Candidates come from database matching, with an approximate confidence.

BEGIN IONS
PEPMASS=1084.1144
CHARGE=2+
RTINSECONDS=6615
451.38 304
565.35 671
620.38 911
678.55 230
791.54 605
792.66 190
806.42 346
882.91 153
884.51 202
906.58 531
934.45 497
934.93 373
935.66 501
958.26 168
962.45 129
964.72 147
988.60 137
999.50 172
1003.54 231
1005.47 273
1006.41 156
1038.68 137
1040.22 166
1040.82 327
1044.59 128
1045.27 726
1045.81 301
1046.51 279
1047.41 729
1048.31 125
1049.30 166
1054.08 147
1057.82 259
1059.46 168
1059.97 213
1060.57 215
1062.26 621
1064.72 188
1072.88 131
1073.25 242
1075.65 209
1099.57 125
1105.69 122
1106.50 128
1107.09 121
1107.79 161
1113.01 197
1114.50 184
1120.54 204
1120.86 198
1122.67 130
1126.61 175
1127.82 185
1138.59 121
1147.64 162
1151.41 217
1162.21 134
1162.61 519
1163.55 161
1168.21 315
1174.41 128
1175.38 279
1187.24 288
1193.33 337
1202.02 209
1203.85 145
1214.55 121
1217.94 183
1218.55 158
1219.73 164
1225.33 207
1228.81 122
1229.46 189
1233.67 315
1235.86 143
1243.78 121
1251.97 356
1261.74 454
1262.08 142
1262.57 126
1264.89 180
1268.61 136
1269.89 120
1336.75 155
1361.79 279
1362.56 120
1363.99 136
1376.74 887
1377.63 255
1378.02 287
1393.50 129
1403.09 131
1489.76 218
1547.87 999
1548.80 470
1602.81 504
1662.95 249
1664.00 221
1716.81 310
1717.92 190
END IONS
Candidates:
- [+304.2071]-SLDWQIDVDLLNK[+304.2071], 99%
Formula: C86[13C]14H161N19[15N]4O29
Theoretical neutral mass: 2166.2182 Da
Mass error: -1.8 ppm
Backbone bonds with an ion: 11 of 12
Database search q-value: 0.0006
Measured neutral mass: 2166.214 Da
Order not shown by the fragments: S1-L2
Peaks accounted for:
y(10)	1547.87
b(3)	620.38
b(9)	1376.74
y(2)	565.35
y(4)	791.54
y(5)	906.58
b(7)	1162.61
b(11)	1602.81
b(5)	934.45
y(10) iso1	1548.80
b(8)	1261.74
b(4)	806.42
y(8)	1233.67
b(12)	1716.81
y(1)	451.38
y(9)	1361.79
b(9) iso1	1377.63
y(11)	1662.95
y(3)	678.55
y(11) iso1	1664.00
b(10)	1489.76
y(7)	1120.54
y(4) iso1	792.66
b(12) iso1	1717.92
b(7) iso1	1163.55
y(6)-NH3	988.60

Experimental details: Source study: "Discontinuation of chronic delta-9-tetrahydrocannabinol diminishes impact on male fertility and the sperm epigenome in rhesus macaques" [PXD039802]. The sample under study is from Macaca mulatta. Sample details: run type: fraction series; material: seminal fluid; mixed conditions: pre-THC, moderate THC, heavy THC and post-discontinuation samples plus pooled reference. Enzymatic digestion was performed using trypsin. Instrument for these spectra: Orbitrap Fusion. The fragment scans are low resolution (about ±0.5 m/z).